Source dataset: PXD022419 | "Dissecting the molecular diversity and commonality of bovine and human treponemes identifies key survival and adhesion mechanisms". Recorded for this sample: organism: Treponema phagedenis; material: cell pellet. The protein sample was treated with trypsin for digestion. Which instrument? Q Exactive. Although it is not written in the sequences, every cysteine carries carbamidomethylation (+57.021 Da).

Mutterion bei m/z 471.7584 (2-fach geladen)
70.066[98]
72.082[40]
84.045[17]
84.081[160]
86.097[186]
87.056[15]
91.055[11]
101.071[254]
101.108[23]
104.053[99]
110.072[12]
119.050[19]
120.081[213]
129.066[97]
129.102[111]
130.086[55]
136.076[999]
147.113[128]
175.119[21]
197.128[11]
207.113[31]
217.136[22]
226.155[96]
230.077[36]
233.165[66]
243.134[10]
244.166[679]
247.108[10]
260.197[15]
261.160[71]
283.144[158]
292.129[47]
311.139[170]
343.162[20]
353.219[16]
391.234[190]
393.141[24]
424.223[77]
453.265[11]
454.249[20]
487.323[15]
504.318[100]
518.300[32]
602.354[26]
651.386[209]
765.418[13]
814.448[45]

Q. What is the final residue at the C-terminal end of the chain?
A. Lysine, K.

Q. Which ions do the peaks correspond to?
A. 147.113 -> y1+, 244.166 -> y2+, 391.234 -> y3+, 504.318 -> y4+, 651.386 -> y5+, 814.448 -> y6+, 129.066 -> b2+, 292.129 -> b3+, 129.102 -> y1-H2O+, 130.086 -> y1-NH3+, 226.155 -> y2-H2O+, 101.071 -> a2+, 233.165 -> int(FL-CO), 261.160 -> int(FL), 283.144 -> int(YF-CO), 311.139 -> int(YF), 424.223 -> int(YFL), 70.066 -> immonium P, 84.081 -> immonium K-NH3, 86.097 -> immonium L/I, 101.108 -> immonium K, 120.081 -> immonium F, 136.076 -> immonium Y

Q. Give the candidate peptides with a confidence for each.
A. GAYFLFPK - 99%
Apparently also in the isolation window: KLEFMYDNLLK, 3+, precursor 471.92. Ions: 260.197 -> y2+, 487.323 -> y4+, 518.300 -> b4+, 602.354 -> y5+, 765.418 -> y6+